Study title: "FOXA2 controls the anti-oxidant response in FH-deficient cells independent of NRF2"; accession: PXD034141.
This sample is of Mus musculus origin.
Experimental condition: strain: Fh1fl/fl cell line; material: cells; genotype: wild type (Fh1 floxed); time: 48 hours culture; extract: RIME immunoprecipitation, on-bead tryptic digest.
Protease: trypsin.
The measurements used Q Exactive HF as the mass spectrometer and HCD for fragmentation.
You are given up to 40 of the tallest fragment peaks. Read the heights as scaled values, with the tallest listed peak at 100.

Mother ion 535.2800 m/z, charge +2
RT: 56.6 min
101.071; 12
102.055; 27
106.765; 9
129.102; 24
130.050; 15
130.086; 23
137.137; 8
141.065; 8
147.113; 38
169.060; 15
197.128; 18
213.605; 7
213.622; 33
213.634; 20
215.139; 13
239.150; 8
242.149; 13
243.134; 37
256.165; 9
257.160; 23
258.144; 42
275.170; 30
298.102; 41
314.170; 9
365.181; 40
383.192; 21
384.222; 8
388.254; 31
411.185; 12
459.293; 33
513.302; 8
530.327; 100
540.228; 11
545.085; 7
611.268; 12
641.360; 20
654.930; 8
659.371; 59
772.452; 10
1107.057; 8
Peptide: [Gln->pyro-Glu]-QGELEAALQK [firm]
Theoretical neutral mass: 1068.5451 Da | Error: +0.3 ppm | Cleavages seen: 8 of 9 | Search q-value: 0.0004 | Measured neutral mass: 1068.545 Da | Order taken from the database: Q1-G2
Matched peaks: imm(Q) = 101.071, imm(E) = 102.055, y1-H2O = 129.102, y1-NH3 = 130.086, a2 = 141.065, y1 = 147.113, b2 = 169.060, int(EL-CO) = 215.139, int(LQ) = 242.149, int(EL) = 243.134, int(AAL) = 256.165, y2-H2O = 257.160, y2-NH3 = 258.144, y2 = 275.170, b3 = 298.102, int(LEA) = 314.170, a4 = 383.192, int(AALQ) = 384.222, y3 = 388.254, b4 = 411.185, y4 = 459.293, y5-NH3 = 513.302, y5 = 530.327, b5 = 540.228, b6 = 611.268, y6-H2O = 641.360, y6 = 659.371, y7 = 772.452